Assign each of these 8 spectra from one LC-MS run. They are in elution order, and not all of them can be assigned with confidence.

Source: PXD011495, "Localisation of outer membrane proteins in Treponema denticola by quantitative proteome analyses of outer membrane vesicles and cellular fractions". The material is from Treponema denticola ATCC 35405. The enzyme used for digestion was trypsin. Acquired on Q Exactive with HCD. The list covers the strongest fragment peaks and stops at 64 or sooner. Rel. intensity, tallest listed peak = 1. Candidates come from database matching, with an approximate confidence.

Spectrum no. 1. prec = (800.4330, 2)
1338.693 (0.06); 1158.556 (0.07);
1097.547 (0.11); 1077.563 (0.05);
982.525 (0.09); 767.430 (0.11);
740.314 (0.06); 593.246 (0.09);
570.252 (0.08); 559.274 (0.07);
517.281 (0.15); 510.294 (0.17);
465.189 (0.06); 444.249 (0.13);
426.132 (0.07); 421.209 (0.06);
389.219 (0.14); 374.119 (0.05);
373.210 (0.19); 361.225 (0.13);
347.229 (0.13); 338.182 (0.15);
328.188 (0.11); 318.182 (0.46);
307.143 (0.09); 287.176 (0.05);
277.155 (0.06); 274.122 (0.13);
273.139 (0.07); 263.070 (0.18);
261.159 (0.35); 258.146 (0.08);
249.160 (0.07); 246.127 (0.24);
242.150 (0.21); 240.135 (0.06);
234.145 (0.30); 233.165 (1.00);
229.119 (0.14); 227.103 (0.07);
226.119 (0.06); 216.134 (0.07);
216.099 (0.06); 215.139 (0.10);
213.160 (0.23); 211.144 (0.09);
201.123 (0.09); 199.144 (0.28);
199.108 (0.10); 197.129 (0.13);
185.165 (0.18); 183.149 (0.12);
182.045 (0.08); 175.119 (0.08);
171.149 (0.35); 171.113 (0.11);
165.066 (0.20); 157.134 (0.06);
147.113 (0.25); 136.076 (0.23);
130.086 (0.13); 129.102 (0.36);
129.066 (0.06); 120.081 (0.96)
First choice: FIGAIDSQGSLYISK selected as M+1
Posterior probability: 0.90
Modifications: none; Bonds covered: 10 of 14; Protein match: Polymer-forming cytoskeletal protein (TDE_1707, Q73M04); Measured neutral mass: 1598.851 Da (M+1 peak); Order not shown by the fragments: F1-I2, S7-Q8, G9-L11
Peak identities:
1338.693 (0.06) <y13>; 1158.556 (0.07) <unknown>;
1097.547 (0.11) <y10>; 1077.563 (0.05) <unknown>;
982.525 (0.09) <y9>; 767.430 (0.11) <y7>;
740.314 (0.06) <unknown>; 593.246 (0.09) <unknown>;
570.252 (0.08) <unknown>; 559.274 (0.07) <unknown>;
517.281 (0.15) <unknown>; 510.294 (0.17) <y4>;
465.189 (0.06) <unknown>; 444.249 (0.13) <unknown>;
426.132 (0.07) <unknown>; 421.209 (0.06) <GSLY internal>;
389.219 (0.14) <b4>; 374.119 (0.05) <unknown>;
373.210 (0.19) <unknown>; 361.225 (0.13) <a4>;
347.229 (0.13) <y3>; 338.182 (0.15) <unknown>;
328.188 (0.11) <unknown>; 318.182 (0.46) <b3>;
307.143 (0.09) <unknown>; 287.176 (0.05) <unknown>;
277.155 (0.06) <LY internal>; 274.122 (0.13) <unknown>;
273.139 (0.07) <unknown>; 263.070 (0.18) <unknown>;
261.159 (0.35) <b2>; 258.146 (0.08) <GSL internal>;
249.160 (0.07) <LY-CO internal>; 246.127 (0.24) <unknown>;
242.150 (0.21) <IGA internal>; 240.135 (0.06) <GSL-H2O internal>;
234.145 (0.30) <y2>; 233.165 (1.00) <a2>;
229.119 (0.14) <ID internal>; 227.103 (0.07) <unknown>;
226.119 (0.06) <unknown>; 216.134 (0.07) <y2-H2O>;
216.099 (0.06) <SQ internal>; 215.139 (0.10) <unknown>;
213.160 (0.23) <unknown>; 211.144 (0.09) <unknown>;
201.123 (0.09) <SL internal>; 199.144 (0.28) <unknown>;
199.108 (0.10) <unknown>; 197.129 (0.13) <unknown>;
185.165 (0.18) <unknown>; 183.149 (0.12) <unknown>;
182.045 (0.08) <unknown>; 175.119 (0.08) <unknown>;
171.149 (0.35) <unknown>; 171.113 (0.11) <IG internal>;
165.066 (0.20) <unknown>; 157.134 (0.06) <unknown>;
147.113 (0.25) <y1>; 136.076 (0.23) <imm(Y)>;
130.086 (0.13) <y1-NH3>; 129.102 (0.36) <y1-H2O>;
129.066 (0.06) <GA internal>; 120.081 (0.96) <imm(F)>

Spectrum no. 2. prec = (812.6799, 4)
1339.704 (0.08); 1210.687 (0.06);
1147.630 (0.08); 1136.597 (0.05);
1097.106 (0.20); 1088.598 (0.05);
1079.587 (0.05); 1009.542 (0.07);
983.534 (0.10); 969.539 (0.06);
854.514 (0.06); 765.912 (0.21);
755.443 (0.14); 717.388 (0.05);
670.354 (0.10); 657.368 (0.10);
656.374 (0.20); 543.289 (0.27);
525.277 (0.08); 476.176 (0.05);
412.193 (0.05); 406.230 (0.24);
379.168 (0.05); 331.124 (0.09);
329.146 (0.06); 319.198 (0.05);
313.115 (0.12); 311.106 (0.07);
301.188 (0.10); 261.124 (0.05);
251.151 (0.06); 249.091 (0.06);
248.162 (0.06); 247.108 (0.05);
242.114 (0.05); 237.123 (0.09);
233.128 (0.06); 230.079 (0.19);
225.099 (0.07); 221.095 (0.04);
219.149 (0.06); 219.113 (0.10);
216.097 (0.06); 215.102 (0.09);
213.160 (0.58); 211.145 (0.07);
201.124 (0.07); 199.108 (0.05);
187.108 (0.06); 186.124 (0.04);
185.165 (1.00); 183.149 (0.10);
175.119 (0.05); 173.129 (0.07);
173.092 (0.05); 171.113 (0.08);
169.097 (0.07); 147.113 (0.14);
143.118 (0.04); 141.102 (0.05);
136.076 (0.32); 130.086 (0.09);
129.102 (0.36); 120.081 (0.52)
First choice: VIVDNTYM[Oxidation]TPYLQRPLDLGADVVLHSATK selected as M+2
Posterior probability: 0.85
Modifications: oxidation on M8; Bonds covered: 13 of 28; Protein match: L-methionine gamma-lyase (megL, Q73KL7); Measured neutral mass: 3246.690 Da (M+2 peak); Order not shown by the fragments: V1-I2, V3-M8, P10-D17, L18-A20
Peak identities:
1339.704 (0.08) <unknown>; 1210.687 (0.06) <y12>;
1147.630 (0.08) <y21 2+>; 1136.597 (0.05) <unknown>;
1097.106 (0.20) <y20 2+>; 1088.598 (0.05) <y20-NH3 2+>;
1079.587 (0.05) <y11-H2O>; 1009.542 (0.07) <unknown>;
983.534 (0.10) <unknown>; 969.539 (0.06) <y9>;
854.514 (0.06) <y8>; 765.912 (0.21) <unknown>;
755.443 (0.14) <y7>; 717.388 (0.05) <unknown>;
670.354 (0.10) <unknown>; 657.368 (0.10) <unknown>;
656.374 (0.20) <y6>; 543.289 (0.27) <y5>;
525.277 (0.08) <y5-H2O>; 476.176 (0.05) <unknown>;
412.193 (0.05) <unknown>; 406.230 (0.24) <y4>;
379.168 (0.05) <unknown>; 331.124 (0.09) <DNT internal>;
329.146 (0.06) <VDN internal>; 319.198 (0.05) <y3>;
313.115 (0.12) <DNT-H2O internal>; 311.106 (0.07) <YM[Oxidation] internal>;
301.188 (0.10) <y3-H2O>; 261.124 (0.05) <PY internal>;
251.151 (0.06) <LH internal>; 249.091 (0.06) <M[Oxidation]T internal>;
248.162 (0.06) <y2>; 247.108 (0.05) <unknown>;
242.114 (0.05) <unknown>; 237.123 (0.09) <unknown>;
233.128 (0.06) <PY-CO internal>; 230.079 (0.19) <DN internal>;
225.099 (0.07) <HS internal>; 221.095 (0.04) <M[Oxidation]T-CO internal>;
219.149 (0.06) <unknown>; 219.113 (0.10) <unknown>;
216.097 (0.06) <NT internal>; 215.102 (0.09) <VD internal>;
213.160 (0.58) <b2>; 211.145 (0.07) <PL internal>;
201.124 (0.07) <unknown>; 199.108 (0.05) <TP internal>;
187.108 (0.06) <VD-CO internal>; 186.124 (0.04) <unknown>;
185.165 (1.00) <a2>; 183.149 (0.10) <PL-CO internal>;
175.119 (0.05) <unknown>; 173.129 (0.07) <unknown>;
173.092 (0.05) <AT internal>; 171.113 (0.08) <LG internal>;
169.097 (0.07) <unknown>; 147.113 (0.14) <y1>;
143.118 (0.04) <LG-CO internal>; 141.102 (0.05) <unknown>;
136.076 (0.32) <imm(Y)>; 130.086 (0.09) <y1-NH3>;
129.102 (0.36) <y1-H2O>; 120.081 (0.52) <unknown>

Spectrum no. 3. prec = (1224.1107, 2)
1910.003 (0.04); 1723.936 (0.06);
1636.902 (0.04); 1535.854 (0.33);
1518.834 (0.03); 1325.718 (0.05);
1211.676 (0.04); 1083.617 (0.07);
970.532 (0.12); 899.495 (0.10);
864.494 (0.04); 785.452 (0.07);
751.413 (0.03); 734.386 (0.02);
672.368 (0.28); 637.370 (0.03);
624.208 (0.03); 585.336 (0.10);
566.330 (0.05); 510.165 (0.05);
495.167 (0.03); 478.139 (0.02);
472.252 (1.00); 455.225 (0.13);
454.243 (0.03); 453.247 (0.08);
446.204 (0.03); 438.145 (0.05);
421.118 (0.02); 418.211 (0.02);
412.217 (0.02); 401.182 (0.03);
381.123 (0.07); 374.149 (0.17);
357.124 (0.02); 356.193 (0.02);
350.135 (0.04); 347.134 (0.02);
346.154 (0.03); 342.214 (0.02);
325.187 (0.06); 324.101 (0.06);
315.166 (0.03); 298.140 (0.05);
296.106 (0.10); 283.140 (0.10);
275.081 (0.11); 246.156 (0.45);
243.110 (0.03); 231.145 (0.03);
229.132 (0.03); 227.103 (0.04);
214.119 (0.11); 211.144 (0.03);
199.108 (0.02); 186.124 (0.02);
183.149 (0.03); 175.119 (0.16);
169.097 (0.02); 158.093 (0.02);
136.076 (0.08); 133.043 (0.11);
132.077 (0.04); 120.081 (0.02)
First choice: VNC[Carbamidomethyl]YGESTPLNQLANISIPEAR selected as M+1
Posterior probability: 0.99
Modifications: carbamidomethylation on C3; Bonds covered: 17 of 21; Protein match: Ribosome-recycling factor (frr, P61310); Measured neutral mass: 2446.207 Da (M+1 peak); Order not shown by the fragments: V1-N2, G5-E6, P9-L10, P19-E20
Peak identities:
1910.003 (0.04) <y18>; 1723.936 (0.06) <y16>;
1636.902 (0.04) <y15>; 1535.854 (0.33) <y14>;
1518.834 (0.03) <y14-NH3>; 1325.718 (0.05) <y12>;
1211.676 (0.04) <y11>; 1083.617 (0.07) <y10>;
970.532 (0.12) <y9>; 899.495 (0.10) <y8>;
864.494 (0.04) <unknown>; 785.452 (0.07) <y7>;
751.413 (0.03) <unknown>; 734.386 (0.02) <unknown>;
672.368 (0.28) <y6>; 637.370 (0.03) <PLNQLA internal>;
624.208 (0.03) <unknown>; 585.336 (0.10) <y5>;
566.330 (0.05) <PLNQL internal>; 510.165 (0.05) <C[Carbamidomethyl]YGE internal>;
495.167 (0.03) <NC[Carbamidomethyl]YG internal>; 478.139 (0.02) <unknown>;
472.252 (1.00) <y4>; 455.225 (0.13) <y4-NH3>;
454.243 (0.03) <y4-H2O>; 453.247 (0.08) <PLNQ internal>;
446.204 (0.03) <unknown>; 438.145 (0.05) <NC[Carbamidomethyl]Y internal>;
421.118 (0.02) <unknown>; 418.211 (0.02) <unknown>;
412.217 (0.02) <unknown>; 401.182 (0.03) <unknown>;
381.123 (0.07) <C[Carbamidomethyl]YG internal>; 374.149 (0.17) <b3>;
357.124 (0.02) <b3-NH3>; 356.193 (0.02) <LNQ internal>;
350.135 (0.04) <YGE internal>; 347.134 (0.02) <unknown>;
346.154 (0.03) <a3>; 342.214 (0.02) <unknown>;
325.187 (0.06) <PLN internal>; 324.101 (0.06) <C[Carbamidomethyl]Y internal>;
315.166 (0.03) <NIS internal>; 298.140 (0.05) <PEA internal>;
296.106 (0.10) <C[Carbamidomethyl]Y-CO internal>; 283.140 (0.10) <unknown>;
275.081 (0.11) <NC[Carbamidomethyl] internal>; 246.156 (0.45) <y2>;
243.110 (0.03) <NQ internal>; 231.145 (0.03) <unknown>;
229.132 (0.03) <y2-NH3>; 227.103 (0.04) <PE internal>;
214.119 (0.11) <b2>; 211.144 (0.03) <PL internal>;
199.108 (0.02) <TP internal>; 186.124 (0.02) <a2>;
183.149 (0.03) <PL-CO internal>; 175.119 (0.16) <y1>;
169.097 (0.02) <unknown>; 158.093 (0.02) <y1-NH3>;
136.076 (0.08) <imm(Y)>; 133.043 (0.11) <imm(C(cam))>;
132.077 (0.04) <unknown>; 120.081 (0.02) <unknown>

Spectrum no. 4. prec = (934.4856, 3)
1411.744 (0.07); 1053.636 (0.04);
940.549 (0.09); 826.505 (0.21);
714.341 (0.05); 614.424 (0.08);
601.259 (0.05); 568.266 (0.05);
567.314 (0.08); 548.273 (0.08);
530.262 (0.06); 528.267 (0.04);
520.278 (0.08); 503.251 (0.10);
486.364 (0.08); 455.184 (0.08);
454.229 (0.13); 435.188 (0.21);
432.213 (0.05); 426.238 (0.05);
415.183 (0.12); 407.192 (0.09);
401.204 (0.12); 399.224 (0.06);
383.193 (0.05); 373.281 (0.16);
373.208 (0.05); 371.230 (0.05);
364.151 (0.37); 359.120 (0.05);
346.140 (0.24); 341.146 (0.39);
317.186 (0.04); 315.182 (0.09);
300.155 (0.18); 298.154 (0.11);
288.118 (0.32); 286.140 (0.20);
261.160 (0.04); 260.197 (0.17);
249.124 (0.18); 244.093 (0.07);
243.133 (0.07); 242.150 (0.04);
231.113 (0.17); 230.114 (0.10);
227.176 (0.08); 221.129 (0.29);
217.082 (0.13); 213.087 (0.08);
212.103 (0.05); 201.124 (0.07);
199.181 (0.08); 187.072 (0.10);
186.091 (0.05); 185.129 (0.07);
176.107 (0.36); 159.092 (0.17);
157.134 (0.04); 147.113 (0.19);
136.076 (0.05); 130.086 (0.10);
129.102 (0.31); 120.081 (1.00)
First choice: FTDALLGDIEWKNEDINPDQILLK selected as M+1
Posterior probability: 0.99
Modifications: none; Bonds covered: 13 of 23; Protein match: Glutamate--tRNA ligase (gltX, Q73R87); Measured neutral mass: 2800.435 Da (M+1 peak); Order not shown by the fragments: F1-T2, L6-K12, N13-D15, P18-D19
Peak identities:
1411.744 (0.07) <y12>; 1053.636 (0.04) <y9>;
940.549 (0.09) <y8>; 826.505 (0.21) <y7>;
714.341 (0.05) <unknown>; 614.424 (0.08) <y5>;
601.259 (0.05) <unknown>; 568.266 (0.05) <unknown>;
567.314 (0.08) <PDQIL internal>; 548.273 (0.08) <b5>;
530.262 (0.06) <b5-H2O>; 528.267 (0.04) <unknown>;
520.278 (0.08) <a5>; 503.251 (0.10) <unknown>;
486.364 (0.08) <y4>; 455.184 (0.08) <unknown>;
454.229 (0.13) <PDQI internal>; 435.188 (0.21) <b4>;
432.213 (0.05) <unknown>; 426.238 (0.05) <unknown>;
415.183 (0.12) <GDIE internal>; 407.192 (0.09) <a4>;
401.204 (0.12) <TDAL internal>; 399.224 (0.06) <LLGD internal>;
383.193 (0.05) <unknown>; 373.281 (0.16) <y3>;
373.208 (0.05) <unknown>; 371.230 (0.05) <unknown>;
364.151 (0.37) <b3>; 359.120 (0.05) <NED internal>;
346.140 (0.24) <b3-H2O>; 341.146 (0.39) <PDQ internal>;
317.186 (0.04) <unknown>; 315.182 (0.09) <WK internal>;
300.155 (0.18) <DAL internal>; 298.154 (0.11) <unknown>;
288.118 (0.32) <TDA internal>; 286.140 (0.20) <LGD internal>;
261.160 (0.04) <unknown>; 260.197 (0.17) <y2>;
249.124 (0.18) <b2>; 244.093 (0.07) <NE internal>;
243.133 (0.07) <IE internal>; 242.150 (0.04) <QI internal>;
231.113 (0.17) <b2-H2O>; 230.114 (0.10) <unknown>;
227.176 (0.08) <LL internal>; 221.129 (0.29) <a2>;
217.082 (0.13) <TD internal>; 213.087 (0.08) <PD internal>;
212.103 (0.05) <NP internal>; 201.124 (0.07) <unknown>;
199.181 (0.08) <LL-CO internal>; 187.072 (0.10) <DA internal>;
186.091 (0.05) <unknown>; 185.129 (0.07) <AL internal>;
176.107 (0.36) <unknown>; 159.092 (0.17) <imm(W)>;
157.134 (0.04) <AL-CO internal>; 147.113 (0.19) <y1>;
136.076 (0.05) <unknown>; 130.086 (0.10) <y1-NH3>;
129.102 (0.31) <y1-H2O>; 120.081 (1.00) <imm(F)>

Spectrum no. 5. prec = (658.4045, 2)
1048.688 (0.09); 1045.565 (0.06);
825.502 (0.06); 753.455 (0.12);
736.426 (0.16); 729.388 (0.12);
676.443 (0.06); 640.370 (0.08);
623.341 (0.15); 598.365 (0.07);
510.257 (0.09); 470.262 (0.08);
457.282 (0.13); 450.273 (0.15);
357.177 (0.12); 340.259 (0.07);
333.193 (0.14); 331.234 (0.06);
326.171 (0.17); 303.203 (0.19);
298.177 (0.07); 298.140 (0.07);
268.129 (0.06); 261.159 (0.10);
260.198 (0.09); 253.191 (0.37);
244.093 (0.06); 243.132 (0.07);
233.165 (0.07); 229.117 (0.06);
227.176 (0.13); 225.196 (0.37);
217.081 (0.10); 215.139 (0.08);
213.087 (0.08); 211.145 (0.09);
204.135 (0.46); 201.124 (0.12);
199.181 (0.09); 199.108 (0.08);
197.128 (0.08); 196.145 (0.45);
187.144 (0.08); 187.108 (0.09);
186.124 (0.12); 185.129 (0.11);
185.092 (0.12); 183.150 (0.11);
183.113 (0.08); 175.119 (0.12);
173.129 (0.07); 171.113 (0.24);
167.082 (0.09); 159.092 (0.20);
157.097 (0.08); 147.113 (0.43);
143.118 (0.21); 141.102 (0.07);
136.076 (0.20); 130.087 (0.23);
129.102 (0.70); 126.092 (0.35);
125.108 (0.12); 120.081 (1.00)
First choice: [Acetyl]-KNELLLIFVGK
Posterior probability: 0.85
Modifications: acetylation on the N-terminus; Bonds covered: 7 of 10; Protein match: Uncharacterized protein (TDE_0843, Q73PF6); Measured neutral mass: 1314.794 Da; Order not shown by the fragments: N2-L5
Peak identities:
1048.688 (0.09) <unknown>; 1045.565 (0.06) <unknown>;
825.502 (0.06) <unknown>; 753.455 (0.12) <b6>;
736.426 (0.16) <b6-NH3>; 729.388 (0.12) <unknown>;
676.443 (0.06) <y6>; 640.370 (0.08) <b5>;
623.341 (0.15) <b5-NH3>; 598.365 (0.07) <unknown>;
510.257 (0.09) <b4-NH3>; 470.262 (0.08) <NELL internal>;
457.282 (0.13) <unknown>; 450.273 (0.15) <y4>;
357.177 (0.12) <NEL internal>; 340.259 (0.07) <LLL internal>;
333.193 (0.14) <unknown>; 331.234 (0.06) <unknown>;
326.171 (0.17) <unknown>; 303.203 (0.19) <y3>;
298.177 (0.07) <unknown>; 298.140 (0.07) <unknown>;
268.129 (0.06) <b2-NH3>; 261.159 (0.10) <unknown>;
260.198 (0.09) <unknown>; 253.191 (0.37) <unknown>;
244.093 (0.06) <unknown>; 243.132 (0.07) <unknown>;
233.165 (0.07) <unknown>; 229.117 (0.06) <unknown>;
227.176 (0.13) <unknown>; 225.196 (0.37) <unknown>;
217.081 (0.10) <unknown>; 215.139 (0.08) <unknown>;
213.087 (0.08) <unknown>; 211.145 (0.09) <unknown>;
204.135 (0.46) <y2>; 201.124 (0.12) <unknown>;
199.181 (0.09) <unknown>; 199.108 (0.08) <unknown>;
197.128 (0.08) <unknown>; 196.145 (0.45) <unknown>;
187.144 (0.08) <unknown>; 187.108 (0.09) <y2-NH3>;
186.124 (0.12) <y2-H2O>; 185.129 (0.11) <unknown>;
185.092 (0.12) <unknown>; 183.150 (0.11) <unknown>;
183.113 (0.08) <unknown>; 175.119 (0.12) <unknown>;
173.129 (0.07) <unknown>; 171.113 (0.24) <b1>;
167.082 (0.09) <unknown>; 159.092 (0.20) <unknown>;
157.097 (0.08) <unknown>; 147.113 (0.43) <y1>;
143.118 (0.21) <a1>; 141.102 (0.07) <unknown>;
136.076 (0.20) <unknown>; 130.087 (0.23) <y1-NH3>;
129.102 (0.70) <y1-H2O>; 126.092 (0.35) <unknown>;
125.108 (0.12) <unknown>; 120.081 (1.00) <imm(F)>

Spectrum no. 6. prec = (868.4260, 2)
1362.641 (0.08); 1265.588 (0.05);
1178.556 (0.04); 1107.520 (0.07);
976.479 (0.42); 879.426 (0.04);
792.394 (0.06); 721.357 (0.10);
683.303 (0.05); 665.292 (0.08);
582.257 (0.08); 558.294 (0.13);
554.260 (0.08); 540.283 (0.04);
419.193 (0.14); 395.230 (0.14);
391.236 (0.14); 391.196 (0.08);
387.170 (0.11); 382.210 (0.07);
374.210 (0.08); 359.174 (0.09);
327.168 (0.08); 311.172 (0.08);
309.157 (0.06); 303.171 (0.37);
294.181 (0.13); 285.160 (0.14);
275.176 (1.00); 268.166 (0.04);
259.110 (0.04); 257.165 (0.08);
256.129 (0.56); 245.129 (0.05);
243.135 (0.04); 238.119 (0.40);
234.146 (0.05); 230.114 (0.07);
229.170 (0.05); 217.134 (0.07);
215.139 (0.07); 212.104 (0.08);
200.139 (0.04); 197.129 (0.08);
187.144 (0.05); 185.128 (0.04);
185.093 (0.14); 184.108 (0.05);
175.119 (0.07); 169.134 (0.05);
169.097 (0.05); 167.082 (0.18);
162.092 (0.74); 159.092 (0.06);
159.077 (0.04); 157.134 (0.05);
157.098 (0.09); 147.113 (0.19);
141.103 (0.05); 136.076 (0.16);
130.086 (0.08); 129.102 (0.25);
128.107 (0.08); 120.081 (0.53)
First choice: [Acetyl]-FIAPSAMPSAYYTFK
Posterior probability: 0.80
Measured neutral mass: 1734.837 Da
Peak identities:
1362.641 (0.08) <y12>; 1265.588 (0.05) <y11>;
1178.556 (0.04) <b11>; 1107.520 (0.07) <y9>;
976.479 (0.42) <y8>; 879.426 (0.04) <y7>;
792.394 (0.06) <y6>; 721.357 (0.10) <y5>;
683.303 (0.05) <PSAYYT internal>; 665.292 (0.08) <unknown>;
582.257 (0.08) <PSAYY internal>; 558.294 (0.13) <b5>;
554.260 (0.08) <y9 2+>; 540.283 (0.04) <b5-H2O>;
419.193 (0.14) <PSAY internal>; 395.230 (0.14) <y3>;
391.236 (0.14) <unknown>; 391.196 (0.08) <unknown>;
387.170 (0.11) <PSAM internal>; 382.210 (0.07) <unknown>;
374.210 (0.08) <b3>; 359.174 (0.09) <unknown>;
327.168 (0.08) <APSA internal>; 311.172 (0.08) <unknown>;
309.157 (0.06) <unknown>; 303.171 (0.37) <b2>;
294.181 (0.13) <y2>; 285.160 (0.14) <b2-H2O>;
275.176 (1.00) <a2>; 268.166 (0.04) <unknown>;
259.110 (0.04) <unknown>; 257.165 (0.08) <unknown>;
256.129 (0.56) <APS internal>; 245.129 (0.05) <unknown>;
243.135 (0.04) <unknown>; 238.119 (0.40) <APS-H2O internal>;
234.146 (0.05) <unknown>; 230.114 (0.07) <unknown>;
229.170 (0.05) <unknown>; 217.134 (0.07) <unknown>;
215.139 (0.07) <unknown>; 212.104 (0.08) <unknown>;
200.139 (0.04) <unknown>; 197.129 (0.08) <unknown>;
187.144 (0.05) <unknown>; 185.128 (0.04) <IA internal>;
185.093 (0.14) <PS internal>; 184.108 (0.05) <unknown>;
175.119 (0.07) <unknown>; 169.134 (0.05) <unknown>;
169.097 (0.05) <AP internal>; 167.082 (0.18) <PS-H2O internal>;
162.092 (0.74) <a1>; 159.092 (0.06) <unknown>;
159.077 (0.04) <SA internal>; 157.134 (0.05) <IA-CO internal>;
157.098 (0.09) <PS-CO internal>; 147.113 (0.19) <y1>;
141.103 (0.05) <AP-CO internal>; 136.076 (0.16) <imm(Y)>;
130.086 (0.08) <y1-NH3>; 129.102 (0.25) <y1-H2O>;
128.107 (0.08) <unknown>; 120.081 (0.53) <imm(F)>

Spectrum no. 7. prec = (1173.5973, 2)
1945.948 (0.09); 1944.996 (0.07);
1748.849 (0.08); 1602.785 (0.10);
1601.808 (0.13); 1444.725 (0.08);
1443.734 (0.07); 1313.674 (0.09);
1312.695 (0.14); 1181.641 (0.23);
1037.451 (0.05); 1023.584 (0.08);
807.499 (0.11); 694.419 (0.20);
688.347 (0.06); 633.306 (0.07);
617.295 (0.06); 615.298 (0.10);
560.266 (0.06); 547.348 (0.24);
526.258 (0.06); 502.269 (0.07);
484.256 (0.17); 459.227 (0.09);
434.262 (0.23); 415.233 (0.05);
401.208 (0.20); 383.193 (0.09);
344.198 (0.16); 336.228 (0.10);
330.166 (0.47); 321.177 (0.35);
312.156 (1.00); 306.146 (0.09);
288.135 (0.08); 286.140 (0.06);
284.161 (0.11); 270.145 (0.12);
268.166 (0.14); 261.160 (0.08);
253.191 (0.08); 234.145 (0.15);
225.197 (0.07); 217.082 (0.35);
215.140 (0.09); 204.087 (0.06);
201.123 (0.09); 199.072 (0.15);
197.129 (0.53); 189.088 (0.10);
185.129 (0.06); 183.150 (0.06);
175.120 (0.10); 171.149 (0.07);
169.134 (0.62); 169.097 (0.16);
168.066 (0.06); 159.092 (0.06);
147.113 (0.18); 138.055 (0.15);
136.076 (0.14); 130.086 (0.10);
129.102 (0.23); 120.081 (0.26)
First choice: DTIAPVFGTMMGTSELFLLSSK selected as M+1
Posterior probability: 0.99
Modifications: none; Bonds covered: 16 of 21; Protein match: Conserved domain protein (TDE_1725, Q73LY7); Measured neutral mass: 2345.180 Da (M+1 peak); Order not shown by the fragments: D1-T2, P5-V6, G8-T9, G12-T13, S14-E15
Peak identities:
1945.948 (0.09) <unknown>; 1944.996 (0.07) <y18>;
1748.849 (0.08) <y16>; 1602.785 (0.10) <unknown>;
1601.808 (0.13) <y15>; 1444.725 (0.08) <unknown>;
1443.734 (0.07) <y13>; 1313.674 (0.09) <unknown>;
1312.695 (0.14) <y12>; 1181.641 (0.23) <y11>;
1037.451 (0.05) <unknown>; 1023.584 (0.08) <y9>;
807.499 (0.11) <y7>; 694.419 (0.20) <y6>;
688.347 (0.06) <unknown>; 633.306 (0.07) <PVFGTM internal>;
617.295 (0.06) <unknown>; 615.298 (0.10) <unknown>;
560.266 (0.06) <unknown>; 547.348 (0.24) <y5>;
526.258 (0.06) <unknown>; 502.269 (0.07) <PVFGT internal>;
484.256 (0.17) <unknown>; 459.227 (0.09) <unknown>;
434.262 (0.23) <y4>; 415.233 (0.05) <APVF internal>;
401.208 (0.20) <b4>; 383.193 (0.09) <b4-H2O>;
344.198 (0.16) <PVF internal>; 336.228 (0.10) <unknown>;
330.166 (0.47) <b3>; 321.177 (0.35) <y3>;
312.156 (1.00) <b3-H2O>; 306.146 (0.09) <FGT internal>;
288.135 (0.08) <FGT-H2O internal>; 286.140 (0.06) <unknown>;
284.161 (0.11) <unknown>; 270.145 (0.12) <unknown>;
268.166 (0.14) <APV internal>; 261.160 (0.08) <LF internal>;
253.191 (0.08) <unknown>; 234.145 (0.15) <y2>;
225.197 (0.07) <unknown>; 217.082 (0.35) <b2>;
215.140 (0.09) <TI internal>; 204.087 (0.06) <unknown>;
201.123 (0.09) <LS internal>; 199.072 (0.15) <b2-H2O>;
197.129 (0.53) <PV internal>; 189.088 (0.10) <a2>;
185.129 (0.06) <IA internal>; 183.150 (0.06) <unknown>;
175.120 (0.10) <unknown>; 171.149 (0.07) <unknown>;
169.134 (0.62) <PV-CO internal>; 169.097 (0.16) <AP internal>;
168.066 (0.06) <unknown>; 159.092 (0.06) <unknown>;
147.113 (0.18) <y1>; 138.055 (0.15) <unknown>;
136.076 (0.14) <unknown>; 130.086 (0.10) <y1-NH3>;
129.102 (0.23) <y1-H2O>; 120.081 (0.26) <imm(F)>

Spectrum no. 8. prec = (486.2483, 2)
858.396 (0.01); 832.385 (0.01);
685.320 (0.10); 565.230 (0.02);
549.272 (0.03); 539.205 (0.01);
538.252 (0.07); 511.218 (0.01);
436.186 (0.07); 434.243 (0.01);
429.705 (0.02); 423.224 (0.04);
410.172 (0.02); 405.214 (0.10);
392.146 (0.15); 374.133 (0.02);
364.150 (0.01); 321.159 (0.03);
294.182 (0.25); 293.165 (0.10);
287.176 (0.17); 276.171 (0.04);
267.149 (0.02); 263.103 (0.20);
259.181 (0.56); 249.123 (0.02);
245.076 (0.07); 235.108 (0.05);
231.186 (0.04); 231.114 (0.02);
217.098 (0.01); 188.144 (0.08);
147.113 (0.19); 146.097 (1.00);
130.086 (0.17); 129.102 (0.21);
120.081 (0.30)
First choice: [Delta:H(2)C(2)]-IFFDEFK
Posterior probability: 0.85
Modifications: an acetaldehyde adduct on the N-terminus; Bonds covered: 6 of 6; Protein match: Flagellar filament outer layer protein FlaA, putative (TDE_1408, Q73MU9); Measured neutral mass: 970.482 Da; Order not shown by the fragments: none
Peak identities:
858.396 (0.01) <unknown>; 832.385 (0.01) <y6>;
685.320 (0.10) <y5>; 565.230 (0.02) <unknown>;
549.272 (0.03) <b4>; 539.205 (0.01) <unknown>;
538.252 (0.07) <y4>; 511.218 (0.01) <unknown>;
436.186 (0.07) <unknown>; 434.243 (0.01) <b3>;
429.705 (0.02) <unknown>; 423.224 (0.04) <y3>;
410.172 (0.02) <FFD internal>; 405.214 (0.10) <y3-H2O>;
392.146 (0.15) <FDE internal>; 374.133 (0.02) <FDE-H2O internal>;
364.150 (0.01) <unknown>; 321.159 (0.03) <unknown>;
294.182 (0.25) <y2>; 293.165 (0.10) <unknown>;
287.176 (0.17) <b2>; 276.171 (0.04) <y2-H2O>;
267.149 (0.02) <unknown>; 263.103 (0.20) <FD internal>;
259.181 (0.56) <a2>; 249.123 (0.02) <unknown>;
245.076 (0.07) <DE internal>; 235.108 (0.05) <FD-CO internal>;
231.186 (0.04) <unknown>; 231.114 (0.02) <unknown>;
217.098 (0.01) <unknown>; 188.144 (0.08) <unknown>;
147.113 (0.19) <y1>; 146.097 (1.00) <unknown>;
130.086 (0.17) <y1-NH3>; 129.102 (0.21) <y1-H2O>;
120.081 (0.30) <imm(F)>